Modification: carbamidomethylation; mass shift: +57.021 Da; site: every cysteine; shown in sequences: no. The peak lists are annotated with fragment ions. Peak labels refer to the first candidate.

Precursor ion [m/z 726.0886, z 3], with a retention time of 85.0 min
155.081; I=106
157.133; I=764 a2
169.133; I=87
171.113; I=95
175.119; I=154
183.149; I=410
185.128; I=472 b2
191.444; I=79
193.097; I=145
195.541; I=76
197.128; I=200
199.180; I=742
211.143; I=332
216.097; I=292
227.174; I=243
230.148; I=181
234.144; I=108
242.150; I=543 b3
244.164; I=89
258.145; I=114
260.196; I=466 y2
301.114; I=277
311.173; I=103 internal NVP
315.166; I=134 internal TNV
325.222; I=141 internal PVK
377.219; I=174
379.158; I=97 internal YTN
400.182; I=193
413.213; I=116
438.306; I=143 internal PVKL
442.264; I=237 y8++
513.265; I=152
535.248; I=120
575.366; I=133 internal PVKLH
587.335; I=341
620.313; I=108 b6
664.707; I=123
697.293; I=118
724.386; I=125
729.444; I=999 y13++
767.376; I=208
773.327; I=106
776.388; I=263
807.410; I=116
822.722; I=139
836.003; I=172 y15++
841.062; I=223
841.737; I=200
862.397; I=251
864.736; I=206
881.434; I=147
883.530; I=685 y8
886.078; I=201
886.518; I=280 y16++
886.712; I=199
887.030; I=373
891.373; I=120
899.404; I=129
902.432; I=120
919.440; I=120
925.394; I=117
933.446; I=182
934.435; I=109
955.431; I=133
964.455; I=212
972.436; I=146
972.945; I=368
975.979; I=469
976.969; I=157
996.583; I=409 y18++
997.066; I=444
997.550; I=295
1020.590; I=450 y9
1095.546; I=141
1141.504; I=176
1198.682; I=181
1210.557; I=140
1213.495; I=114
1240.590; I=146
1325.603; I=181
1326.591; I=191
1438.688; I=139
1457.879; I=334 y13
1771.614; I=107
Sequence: ALGYTNVPVKLHPEVQAVLK
How sure: 90%
Alternatives: nothing close
Mods: none; Formula: C101H166N26O27; Monoisotopic mass: 2175.2416 Da; Precursor mass error: +1.1 ppm; Share of listed intensity explained: 35%; Backbone bonds with an ion: 9 of 19; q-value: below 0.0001; Source protein: Large ribosomal subunit protein bL9 (rplI, A0ABM5M3A5); Taxon: Bacillus atrophaeus; Residues whose order the peaks leave open: A1-L2, P8-L11, P13-V18, L19-K20

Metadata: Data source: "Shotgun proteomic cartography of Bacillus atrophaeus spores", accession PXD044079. The sample comes from Bacillus atrophaeus ATCC 9372. Sample details: strain: ATCC 9372; material: spores; extract: SDS-PAGE single band, trypsin digest. Proteins were subjected to digestion with trypsin. Measurements were performed with Q Exactive HF as the instrument.